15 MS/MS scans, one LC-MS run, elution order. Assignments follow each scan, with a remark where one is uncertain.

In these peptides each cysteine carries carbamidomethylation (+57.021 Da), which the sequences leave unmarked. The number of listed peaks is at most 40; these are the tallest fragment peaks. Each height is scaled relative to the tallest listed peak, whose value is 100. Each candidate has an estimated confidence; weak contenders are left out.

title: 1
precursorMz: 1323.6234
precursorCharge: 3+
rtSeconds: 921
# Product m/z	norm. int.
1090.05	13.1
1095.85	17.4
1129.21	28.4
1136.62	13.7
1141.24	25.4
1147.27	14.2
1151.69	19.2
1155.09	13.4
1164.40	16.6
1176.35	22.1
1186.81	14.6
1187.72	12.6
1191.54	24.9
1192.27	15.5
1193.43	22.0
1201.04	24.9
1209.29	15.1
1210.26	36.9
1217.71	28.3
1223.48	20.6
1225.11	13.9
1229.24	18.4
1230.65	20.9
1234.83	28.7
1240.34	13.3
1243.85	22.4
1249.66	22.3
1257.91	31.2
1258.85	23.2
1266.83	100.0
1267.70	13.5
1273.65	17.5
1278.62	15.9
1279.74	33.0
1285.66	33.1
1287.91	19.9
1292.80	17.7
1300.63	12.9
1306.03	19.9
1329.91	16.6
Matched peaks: 1129.21 b20++, 1278.62 b23++
Leading candidate: WEGEPWGKEGQPGEWM(ox)SLVGLN(deam)ADDFPPANEPVIAK picked at isotope +1
Reliability: 0.15
Lower-ranked matches: WEGEPWGKEGQPGEWM(ox)SLVGLNADDFPPAN(deam)EPVIAK picked at isotope +1 0.10

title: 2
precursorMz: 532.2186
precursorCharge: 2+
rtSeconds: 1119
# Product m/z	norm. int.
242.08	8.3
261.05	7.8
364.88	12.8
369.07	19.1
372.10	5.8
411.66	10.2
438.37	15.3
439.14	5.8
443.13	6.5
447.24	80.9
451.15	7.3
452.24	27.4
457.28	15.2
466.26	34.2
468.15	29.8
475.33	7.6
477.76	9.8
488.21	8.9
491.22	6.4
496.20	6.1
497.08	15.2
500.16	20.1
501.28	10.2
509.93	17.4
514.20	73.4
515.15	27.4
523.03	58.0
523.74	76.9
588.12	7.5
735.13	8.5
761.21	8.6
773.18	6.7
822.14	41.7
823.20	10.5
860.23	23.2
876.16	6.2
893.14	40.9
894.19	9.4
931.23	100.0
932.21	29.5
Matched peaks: 242.08 b3, 411.66 y7++, 447.24 y8++, 451.15 y4, 466.26 b9++, 523.03 precursor-H2O++, 588.12 y5, 735.13 y6, 773.18 b7, 822.14 y7, 823.20 y7 isotope, 860.23 b8, 876.16 y8-NH3, 893.14 y8, 894.19 y8 isotope, 931.23 b9, 932.21 b9 isotope
Leading candidate: GIASM(ox)HCSAN
Reliability: 0.98
Precursor mass error: +0.4 ppm

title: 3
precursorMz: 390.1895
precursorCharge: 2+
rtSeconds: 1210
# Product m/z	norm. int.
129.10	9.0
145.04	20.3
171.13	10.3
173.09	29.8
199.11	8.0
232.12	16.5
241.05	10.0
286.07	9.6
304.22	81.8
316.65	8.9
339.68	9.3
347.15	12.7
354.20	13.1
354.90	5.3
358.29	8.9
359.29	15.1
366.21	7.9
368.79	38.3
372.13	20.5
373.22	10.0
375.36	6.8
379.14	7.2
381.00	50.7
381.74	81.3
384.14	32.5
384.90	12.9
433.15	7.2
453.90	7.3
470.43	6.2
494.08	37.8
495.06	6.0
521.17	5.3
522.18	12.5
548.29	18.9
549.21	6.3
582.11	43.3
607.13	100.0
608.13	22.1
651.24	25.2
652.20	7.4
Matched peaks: 145.04 a2, 173.09 b2, 232.12 y2, 286.07 b3, 304.22 y5++, 339.68 y6++, 347.15 y3, 381.00 precursor-H2O++, 433.15 b4, 494.08 y4, 495.06 y4 isotope, 548.29 b5, 549.21 b5 isotope, 607.13 y5, 608.13 y5 isotope
Leading candidate: TALM(ox)DGR
Reliability: 0.99
Precursor mass error: +0.1 ppm

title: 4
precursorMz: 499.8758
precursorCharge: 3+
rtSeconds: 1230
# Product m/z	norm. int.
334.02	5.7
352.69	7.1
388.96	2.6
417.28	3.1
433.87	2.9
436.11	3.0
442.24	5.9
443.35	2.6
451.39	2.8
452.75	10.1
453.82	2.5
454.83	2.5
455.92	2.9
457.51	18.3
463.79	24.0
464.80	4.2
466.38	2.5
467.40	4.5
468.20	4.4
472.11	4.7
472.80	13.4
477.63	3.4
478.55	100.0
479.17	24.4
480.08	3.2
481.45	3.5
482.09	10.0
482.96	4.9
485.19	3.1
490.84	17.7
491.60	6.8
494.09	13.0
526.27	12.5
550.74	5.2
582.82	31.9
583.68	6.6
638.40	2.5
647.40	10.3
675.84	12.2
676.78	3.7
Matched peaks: 334.02 b3, 494.09 precursor-H2O+++, 526.27 y9++, 582.82 y10++, 647.40 y11++, 675.84 y12++
Leading candidate: M(ox)GELM(diox)AESHASMR
Reliability: 0.25
Lower-ranked matches: M(ox)GELMAESHASM(diox)R 0.10
Too few site-determining ions to place the modification firmly.

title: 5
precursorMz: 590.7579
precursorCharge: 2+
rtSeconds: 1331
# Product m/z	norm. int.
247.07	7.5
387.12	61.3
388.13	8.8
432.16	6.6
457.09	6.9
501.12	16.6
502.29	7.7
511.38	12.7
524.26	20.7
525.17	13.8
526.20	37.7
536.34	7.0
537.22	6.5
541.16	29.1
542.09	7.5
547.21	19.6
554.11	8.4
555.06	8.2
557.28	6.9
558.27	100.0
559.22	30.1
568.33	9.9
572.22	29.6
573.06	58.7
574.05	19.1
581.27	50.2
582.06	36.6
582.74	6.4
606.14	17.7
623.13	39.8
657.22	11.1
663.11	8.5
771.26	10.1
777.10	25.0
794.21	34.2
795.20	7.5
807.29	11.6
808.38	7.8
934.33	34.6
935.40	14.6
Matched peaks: 247.07 b2, 387.12 y3, 388.13 y3 isotope, 501.12 y4, 524.26 b4, 541.16 y5-NH3 or y9++, 558.27 y5, 559.22 y5 isotope, 581.27 precursor-H2O++, 606.14 b5-NH3, 623.13 b5, 657.22 y6, 663.11 b6-NH3, 771.26 y7, 777.10 b7-NH3, 794.21 b7, 795.20 b7 isotope, 934.33 y8, 935.40 y8 isotope
Leading candidate: VM(ox)M(diox)NVGNPDR
Reliability: 0.90
Precursor mass error: +0.0 ppm

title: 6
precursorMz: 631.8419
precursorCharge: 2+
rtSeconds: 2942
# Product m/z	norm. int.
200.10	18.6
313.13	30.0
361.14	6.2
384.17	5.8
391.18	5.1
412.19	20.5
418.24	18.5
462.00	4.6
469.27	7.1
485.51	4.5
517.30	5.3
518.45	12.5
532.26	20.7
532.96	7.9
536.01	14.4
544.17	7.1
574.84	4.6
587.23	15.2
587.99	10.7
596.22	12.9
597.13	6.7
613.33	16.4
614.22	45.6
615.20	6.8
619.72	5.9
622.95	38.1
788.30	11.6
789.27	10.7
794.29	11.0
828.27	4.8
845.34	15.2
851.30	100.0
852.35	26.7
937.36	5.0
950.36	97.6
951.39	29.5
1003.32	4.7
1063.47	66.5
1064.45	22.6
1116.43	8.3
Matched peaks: 200.10 b2, 313.13 b3, 361.14 y3, 384.17 a4, 412.19 b4, 418.24 y4, 469.27 b5, 517.30 y5, 532.26 y10++, 587.23 y11-H2O++, 596.22 y11++, 613.33 y6-H2O, 614.22 b6-H2O or y6-NH3, 622.95 precursor-H2O++, 794.29 y7, 828.27 b8-NH3, 845.34 b8, 851.30 y8, 852.35 y8 isotope, 950.36 y9, 951.39 y9 isotope, 1003.32 b10, 1063.47 y10, 1064.45 y10 isotope, 1116.43 b11
Leading candidate: AQIVGM(diox)NVGTLK
Reliability: 0.90
Precursor mass error: -0.6 ppm

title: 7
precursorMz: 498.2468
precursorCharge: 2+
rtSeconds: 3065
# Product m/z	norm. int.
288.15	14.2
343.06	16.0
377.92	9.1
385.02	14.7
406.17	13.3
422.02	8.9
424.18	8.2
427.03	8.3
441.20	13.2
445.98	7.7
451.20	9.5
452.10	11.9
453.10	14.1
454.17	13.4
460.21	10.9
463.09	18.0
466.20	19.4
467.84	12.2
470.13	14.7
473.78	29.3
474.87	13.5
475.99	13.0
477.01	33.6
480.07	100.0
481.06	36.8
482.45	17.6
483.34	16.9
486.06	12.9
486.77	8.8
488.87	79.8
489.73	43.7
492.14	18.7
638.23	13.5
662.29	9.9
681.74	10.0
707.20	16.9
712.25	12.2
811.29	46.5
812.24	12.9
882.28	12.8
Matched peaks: 406.17 y6++, 488.87 precursor-H2O++, 712.25 y5, 811.29 y6, 812.24 y6 isotope, 882.28 y7
Leading candidate: IAVM(diox)WSEK
Reliability: 0.25
Lower-ranked matches: IAVMW(diox)SEK 0.15
Too few site-determining ions to place the modification firmly.

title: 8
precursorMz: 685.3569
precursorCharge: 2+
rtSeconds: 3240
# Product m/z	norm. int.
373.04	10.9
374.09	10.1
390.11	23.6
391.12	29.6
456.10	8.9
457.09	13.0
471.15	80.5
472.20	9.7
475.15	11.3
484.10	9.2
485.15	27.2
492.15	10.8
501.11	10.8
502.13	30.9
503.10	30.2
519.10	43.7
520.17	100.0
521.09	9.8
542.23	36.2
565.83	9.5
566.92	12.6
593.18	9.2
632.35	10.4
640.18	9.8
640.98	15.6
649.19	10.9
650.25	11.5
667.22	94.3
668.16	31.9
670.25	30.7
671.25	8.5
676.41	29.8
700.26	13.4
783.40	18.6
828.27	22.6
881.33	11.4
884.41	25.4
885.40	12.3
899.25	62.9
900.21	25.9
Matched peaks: 373.04 b4, 374.09 y3, 471.15 y4, 472.20 y4 isotope, 542.23 y5, 670.25 y6, 671.25 y6 isotope, 676.41 precursor-H2O++, 700.26 b7, 783.40 y7, 828.27 b8, 881.33 b9-H2O, 884.41 y8, 885.40 y8 isotope, 899.25 b9, 900.21 b9 isotope
Leading candidate: N(deam)ADALTLQAPAQR
Reliability: 0.98
Precursor mass error: -0.4 ppm

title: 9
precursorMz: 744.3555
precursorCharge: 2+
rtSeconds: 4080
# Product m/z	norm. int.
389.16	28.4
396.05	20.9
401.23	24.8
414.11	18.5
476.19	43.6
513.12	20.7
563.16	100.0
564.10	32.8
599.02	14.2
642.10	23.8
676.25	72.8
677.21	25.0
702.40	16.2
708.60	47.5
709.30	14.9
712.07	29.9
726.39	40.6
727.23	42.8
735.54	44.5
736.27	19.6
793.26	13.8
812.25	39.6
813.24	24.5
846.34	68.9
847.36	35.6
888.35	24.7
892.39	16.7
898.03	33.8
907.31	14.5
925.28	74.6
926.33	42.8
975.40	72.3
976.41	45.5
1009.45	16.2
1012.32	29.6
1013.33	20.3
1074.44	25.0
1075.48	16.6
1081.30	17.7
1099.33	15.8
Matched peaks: 389.16 y3, 396.05 b3-H2O, 414.11 b3, 476.19 y4, 513.12 b4, 563.16 y5, 564.10 y5 isotope, 642.10 b5, 676.25 y6, 677.21 y6 isotope, 735.54 precursor-H2O++, 812.25 b7, 813.24 b7 isotope, 846.34 y8, 847.36 y8 isotope, 907.31 b8-H2O, 925.28 b8, 926.33 b8 isotope, 975.40 y9, 976.41 y9 isotope, 1012.32 b9, 1013.33 b9 isotope, 1074.44 y10, 1075.48 y10 isotope, 1081.30 b10-H2O, 1099.33 b10
Leading candidate: M(diox)SYVEGLLSSNQK
Reliability: 0.85
Precursor mass error: -0.6 ppm

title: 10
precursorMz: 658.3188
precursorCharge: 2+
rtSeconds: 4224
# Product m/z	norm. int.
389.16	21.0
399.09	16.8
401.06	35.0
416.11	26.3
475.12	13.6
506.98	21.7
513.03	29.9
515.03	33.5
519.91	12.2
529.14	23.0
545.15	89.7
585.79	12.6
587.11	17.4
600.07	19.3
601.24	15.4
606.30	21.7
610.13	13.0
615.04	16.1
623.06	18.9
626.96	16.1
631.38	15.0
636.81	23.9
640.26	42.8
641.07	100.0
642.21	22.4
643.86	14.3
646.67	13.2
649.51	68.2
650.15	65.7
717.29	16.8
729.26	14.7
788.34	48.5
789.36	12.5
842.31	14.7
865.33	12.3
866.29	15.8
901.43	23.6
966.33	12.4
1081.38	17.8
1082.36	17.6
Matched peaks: 606.30 y6, 623.06 y11++, 649.51 precursor-H2O++, 650.15 precursor-NH3++, 865.33 y8, 966.33 y9, 1081.38 y10
Leading candidate: AYDTGW(ox)GGVVFK
Reliability: 0.40

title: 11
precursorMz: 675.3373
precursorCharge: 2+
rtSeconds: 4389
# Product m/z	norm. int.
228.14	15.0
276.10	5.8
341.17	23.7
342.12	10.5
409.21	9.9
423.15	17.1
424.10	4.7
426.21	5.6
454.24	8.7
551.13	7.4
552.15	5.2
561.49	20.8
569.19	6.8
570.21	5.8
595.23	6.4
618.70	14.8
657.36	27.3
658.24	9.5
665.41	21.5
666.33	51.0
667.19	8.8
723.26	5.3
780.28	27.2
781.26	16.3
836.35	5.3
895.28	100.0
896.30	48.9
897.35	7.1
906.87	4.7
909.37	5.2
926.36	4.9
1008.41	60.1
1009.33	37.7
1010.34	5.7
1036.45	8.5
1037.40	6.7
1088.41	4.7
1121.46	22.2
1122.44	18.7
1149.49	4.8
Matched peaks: 228.14 b2, 276.10 y2, 341.17 b3, 423.15 y3, 424.10 y3 isotope, 426.21 a4, 454.24 b4, 551.13 y4, 569.19 b5, 618.70 y10++, 781.26 y6 or b7-H2O, 896.30 y7, 897.35 y7 isotope, 909.37 b8-H2O, 1122.44 y9
Leading candidate: INLLDDN(deam)QFTR
Reliability: 0.50
Lower-ranked matches: INLLDDNQ(deam)FTR 0.35
Too few site-determining ions to place the modification firmly.

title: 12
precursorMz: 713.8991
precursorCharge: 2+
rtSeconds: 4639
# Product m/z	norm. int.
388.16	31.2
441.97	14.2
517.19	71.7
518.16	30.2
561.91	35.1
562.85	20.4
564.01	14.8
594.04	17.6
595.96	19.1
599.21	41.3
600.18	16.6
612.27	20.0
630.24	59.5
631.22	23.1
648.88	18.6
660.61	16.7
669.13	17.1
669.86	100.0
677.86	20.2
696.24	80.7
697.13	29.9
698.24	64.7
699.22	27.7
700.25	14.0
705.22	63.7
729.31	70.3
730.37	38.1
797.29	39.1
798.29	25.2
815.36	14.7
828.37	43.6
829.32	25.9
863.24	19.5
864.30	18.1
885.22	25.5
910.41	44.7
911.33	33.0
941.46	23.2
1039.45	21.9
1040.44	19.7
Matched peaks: 388.16 y3, 517.19 y4, 518.16 y4 isotope, 599.21 b6, 600.18 b6 isotope, 612.27 y5-H2O, 630.24 y5, 631.22 y5 isotope, 698.24 b7, 699.22 b7 isotope, 729.31 y6, 730.37 y6 isotope, 797.29 b8, 798.29 b8 isotope, 828.37 y7, 829.32 y7 isotope, 910.41 b9, 911.33 b9 isotope, 941.46 y8, 1039.45 b10
Leading candidate: VAEGELVVLENVR
Reliability: 0.99
Precursor mass error: +0.6 ppm

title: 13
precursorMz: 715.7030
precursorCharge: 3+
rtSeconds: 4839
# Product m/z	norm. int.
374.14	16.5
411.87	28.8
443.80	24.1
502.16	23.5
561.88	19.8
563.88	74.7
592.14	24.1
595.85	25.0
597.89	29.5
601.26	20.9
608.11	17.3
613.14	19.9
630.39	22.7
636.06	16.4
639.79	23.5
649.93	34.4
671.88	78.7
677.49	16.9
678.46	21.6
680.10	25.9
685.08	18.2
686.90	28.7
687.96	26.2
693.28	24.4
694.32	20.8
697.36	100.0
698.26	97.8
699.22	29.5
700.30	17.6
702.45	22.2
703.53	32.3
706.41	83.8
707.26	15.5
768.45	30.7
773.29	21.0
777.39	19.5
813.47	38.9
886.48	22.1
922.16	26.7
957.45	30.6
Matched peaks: 374.14 y4, 443.80 y9++, 502.16 y5, 592.14 b5, 601.26 y6, 630.39 b12++, 671.88 y14++, 686.90 b13++, 702.45 y7, 706.41 b6, 707.26 b6 isotope, 773.29 y8 or b15++, 777.39 y16++, 813.47 b16-H2O++, 886.48 y9, 922.16 b18++, 957.45 b19++
Leading candidate: TFETINPAN(deam)GNVLATVQAAGR
Reliability: 0.70
Lower-ranked matches: TFETINPANGN(deam)VLATVQAAGR 0.15; TFETIN(deam)PANGNVLATVQAAGR 0.10
Too few site-determining ions to place the modification firmly.

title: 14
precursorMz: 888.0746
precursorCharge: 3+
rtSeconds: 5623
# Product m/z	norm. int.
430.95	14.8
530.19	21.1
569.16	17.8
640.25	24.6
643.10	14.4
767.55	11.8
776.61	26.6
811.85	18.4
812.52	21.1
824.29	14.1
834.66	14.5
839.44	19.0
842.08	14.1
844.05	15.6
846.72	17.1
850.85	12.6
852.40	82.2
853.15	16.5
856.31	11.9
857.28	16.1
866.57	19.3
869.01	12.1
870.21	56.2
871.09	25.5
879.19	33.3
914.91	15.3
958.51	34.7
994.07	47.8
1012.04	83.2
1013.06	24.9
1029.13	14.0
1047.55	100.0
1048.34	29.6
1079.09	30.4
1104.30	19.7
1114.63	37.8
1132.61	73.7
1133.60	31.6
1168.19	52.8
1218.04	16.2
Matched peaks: 569.16 b6, 640.25 b7, 839.44 y14++, 856.31 b9, 1012.04 y17++, 1047.55 y18++, 1104.30 y19++, 1114.63 b11, 1132.61 y20++, 1168.19 y21++, 1218.04 y22++
Leading candidate: DIVAGIASEEEDEIVVFEGCEH(ox)AK
Reliability: 0.35

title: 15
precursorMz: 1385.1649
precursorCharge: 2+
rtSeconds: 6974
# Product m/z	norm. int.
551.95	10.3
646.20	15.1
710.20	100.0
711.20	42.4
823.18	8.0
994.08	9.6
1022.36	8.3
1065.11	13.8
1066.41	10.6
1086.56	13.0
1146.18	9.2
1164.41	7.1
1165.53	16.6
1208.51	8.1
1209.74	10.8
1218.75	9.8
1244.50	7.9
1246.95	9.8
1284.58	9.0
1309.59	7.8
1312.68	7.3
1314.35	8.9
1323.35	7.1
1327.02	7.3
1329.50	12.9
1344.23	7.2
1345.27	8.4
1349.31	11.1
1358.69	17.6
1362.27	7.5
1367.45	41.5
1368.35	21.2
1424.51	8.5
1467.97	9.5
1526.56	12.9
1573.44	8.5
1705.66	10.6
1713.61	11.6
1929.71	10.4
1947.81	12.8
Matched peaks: 551.95 y4, 710.20 y6, 711.20 y6 isotope, 1065.11 y9, 1164.41 y10, 1929.71 y17
Leading candidate: DQIIEAVAAMSVM(diox)DVVELISAM(ox)EEK
Reliability: 0.25
Lower-ranked matches: DQIIEAVAAM(diox)SVMDVVELISAM(ox)EEK 0.10
Too few site-determining ions to place the modification firmly.

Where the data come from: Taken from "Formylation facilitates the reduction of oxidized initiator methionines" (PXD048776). The sample material stems from Escherichia coli. Sample details: method: C18 nanoLC, Orbitrap Fusion Lumos, positive mode, DDA CID. The peptides come from proteins digested with trypsin. Fragment ions were generated by CID. Fragment tolerance: 0.5 m/z.